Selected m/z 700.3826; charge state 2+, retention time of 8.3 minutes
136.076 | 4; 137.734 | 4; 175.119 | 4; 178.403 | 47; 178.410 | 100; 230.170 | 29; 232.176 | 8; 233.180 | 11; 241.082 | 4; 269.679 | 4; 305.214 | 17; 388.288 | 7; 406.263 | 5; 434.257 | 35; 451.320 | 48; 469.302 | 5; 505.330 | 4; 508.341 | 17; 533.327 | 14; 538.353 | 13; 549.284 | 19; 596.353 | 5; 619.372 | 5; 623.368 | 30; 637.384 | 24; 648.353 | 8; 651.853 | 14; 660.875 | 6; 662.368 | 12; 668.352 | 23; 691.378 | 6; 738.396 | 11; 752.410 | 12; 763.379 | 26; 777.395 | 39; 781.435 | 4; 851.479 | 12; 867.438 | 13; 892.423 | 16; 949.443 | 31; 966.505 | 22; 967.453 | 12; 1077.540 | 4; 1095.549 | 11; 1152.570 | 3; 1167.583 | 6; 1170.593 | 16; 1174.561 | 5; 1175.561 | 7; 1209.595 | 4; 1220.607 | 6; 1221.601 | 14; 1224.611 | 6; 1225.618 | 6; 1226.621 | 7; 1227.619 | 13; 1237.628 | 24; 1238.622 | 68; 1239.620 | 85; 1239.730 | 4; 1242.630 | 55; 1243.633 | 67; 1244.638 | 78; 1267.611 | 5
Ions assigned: y1 451.320 | y2 508.341 | y3 637.384 | y4 752.410 | y5 851.479 | y6 966.505 | b1 434.257 | b2 549.284 | b3 648.353 | b4 763.379 | b5 892.423 | b6 949.443 | y3-18 619.372 | a1 406.263 | precursor-18^2+ 691.378 | intact tag 305.214
Rank 1: [TMTpro]-EDVDEGK[TMTpro]
Chance of being right: 0.99
Alternative assignments: none
Mods: a TMTpro tag on the N-terminus and a TMTpro tag on K7 | Molecular formula: C47[13C]14H100N10[15N]4O22 | Theoretical neutral mass: 1398.7488 Da | Precursor mass error: +1.3 ppm | Intensity explained: 25% | Bonds covered: 6 of 6 | Protein match: Chromodomain-helicase-DNA-binding protein 8 (CHD8, Q9HCK8)

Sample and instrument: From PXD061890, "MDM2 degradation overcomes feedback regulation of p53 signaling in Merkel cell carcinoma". The sample was prepared from Homo sapiens. The digest was prepared with trypsin. The peptide ions were fragmented by HCD; the mass spectrometer was Orbitrap Fusion Lumos.